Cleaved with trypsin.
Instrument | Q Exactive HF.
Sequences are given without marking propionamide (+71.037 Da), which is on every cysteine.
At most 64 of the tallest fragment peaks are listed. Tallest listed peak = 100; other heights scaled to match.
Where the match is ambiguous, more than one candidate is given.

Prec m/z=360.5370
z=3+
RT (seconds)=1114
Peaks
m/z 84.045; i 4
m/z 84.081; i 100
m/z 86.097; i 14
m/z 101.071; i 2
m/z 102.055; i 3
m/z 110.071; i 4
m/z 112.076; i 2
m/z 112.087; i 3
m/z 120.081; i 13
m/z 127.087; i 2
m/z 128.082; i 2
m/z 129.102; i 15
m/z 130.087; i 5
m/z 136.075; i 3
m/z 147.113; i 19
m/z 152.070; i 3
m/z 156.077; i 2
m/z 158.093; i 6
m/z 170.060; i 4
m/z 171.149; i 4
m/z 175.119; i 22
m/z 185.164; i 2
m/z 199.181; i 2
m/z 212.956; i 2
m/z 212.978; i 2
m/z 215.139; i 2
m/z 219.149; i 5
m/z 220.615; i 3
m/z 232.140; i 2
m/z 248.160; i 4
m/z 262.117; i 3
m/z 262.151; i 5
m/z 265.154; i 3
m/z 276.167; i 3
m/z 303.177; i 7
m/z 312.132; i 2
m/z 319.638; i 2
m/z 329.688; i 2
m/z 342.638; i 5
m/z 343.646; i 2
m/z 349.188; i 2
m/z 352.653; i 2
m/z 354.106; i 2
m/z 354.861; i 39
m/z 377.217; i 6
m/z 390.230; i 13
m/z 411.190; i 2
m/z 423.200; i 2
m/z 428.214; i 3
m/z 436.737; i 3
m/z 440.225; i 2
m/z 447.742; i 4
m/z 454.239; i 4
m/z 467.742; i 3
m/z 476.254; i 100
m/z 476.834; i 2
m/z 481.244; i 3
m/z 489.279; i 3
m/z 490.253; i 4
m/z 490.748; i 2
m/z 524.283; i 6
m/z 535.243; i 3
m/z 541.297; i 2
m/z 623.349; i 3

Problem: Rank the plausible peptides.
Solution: KGDRVFTTR (confidence 99%)

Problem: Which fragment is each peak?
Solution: 175.119 [y1]; 276.167 [y2]; 377.217 [y3]; 524.283 [y4]; 623.349 [y5]; 390.230 [y6^2]; 447.742 [y7^2]; 476.254 [y8^2]; 158.093 [y1-NH3]; 303.177 [y5-H2O^2]; 467.742 [y8-NH3^2]; 440.225 [b4-NH3]; 220.615 [b4-NH3^2]; 354.861 [parent-NH3^3]; 84.081 [imm K-NH3]; 112.087 [imm R-NH3]; 120.081 [imm F]

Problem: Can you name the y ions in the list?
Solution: y1, y2, y3, y4, y5, y6, y7 and y8.

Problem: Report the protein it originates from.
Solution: Zeta-crystallin (CRYZ, O97764), residues 89 to 97.

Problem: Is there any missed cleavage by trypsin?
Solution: After K1 and R4; 2 in total.

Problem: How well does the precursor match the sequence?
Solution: The mass error is +0.8 ppm, as the calculated m/z is 360.5367.